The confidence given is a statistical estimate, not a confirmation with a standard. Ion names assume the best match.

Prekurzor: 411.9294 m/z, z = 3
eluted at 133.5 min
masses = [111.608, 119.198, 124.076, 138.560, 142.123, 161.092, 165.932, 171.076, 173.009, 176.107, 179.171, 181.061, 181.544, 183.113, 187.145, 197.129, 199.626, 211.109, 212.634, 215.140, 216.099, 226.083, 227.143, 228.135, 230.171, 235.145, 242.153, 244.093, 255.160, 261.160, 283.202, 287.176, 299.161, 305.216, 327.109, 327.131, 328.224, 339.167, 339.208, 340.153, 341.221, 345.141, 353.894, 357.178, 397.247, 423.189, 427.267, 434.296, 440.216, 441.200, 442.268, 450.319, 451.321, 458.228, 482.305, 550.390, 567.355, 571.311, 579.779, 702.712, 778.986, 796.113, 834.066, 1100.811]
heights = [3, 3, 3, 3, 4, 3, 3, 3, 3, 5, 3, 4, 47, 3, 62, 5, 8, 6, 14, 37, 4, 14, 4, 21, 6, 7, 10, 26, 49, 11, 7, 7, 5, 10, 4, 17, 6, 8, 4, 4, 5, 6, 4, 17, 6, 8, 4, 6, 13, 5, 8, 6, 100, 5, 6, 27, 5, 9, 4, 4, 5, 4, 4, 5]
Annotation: y1 451.321; y2 550.390; b2 215.140; b3 328.224; b4 442.268; b5 571.311; y1-NH3 434.296; b2-H2O 197.129; a2 187.145; internal INE-H2O 339.167; internal LIN 341.221; internal INE 357.178; intact tag 305.216
Matches:
#1 TLINELVK[+304.2071] - firm
Formula: C50[13C]7H101N11[15N]2O16; Calculated mass: 1232.7665 Da; Error: -0.1 ppm; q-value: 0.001; Protein: Cytoplasmic dynein 1 heavy chain 1 (Dync1h1, Q9JHU4); Protein's organism: Mus musculus; Measured neutral mass: 1232.766 Da

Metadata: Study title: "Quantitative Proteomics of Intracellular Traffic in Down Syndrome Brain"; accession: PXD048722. Origin (species): Mus musculus. Proteins were digested with trypsin. Measured on Orbitrap Fusion.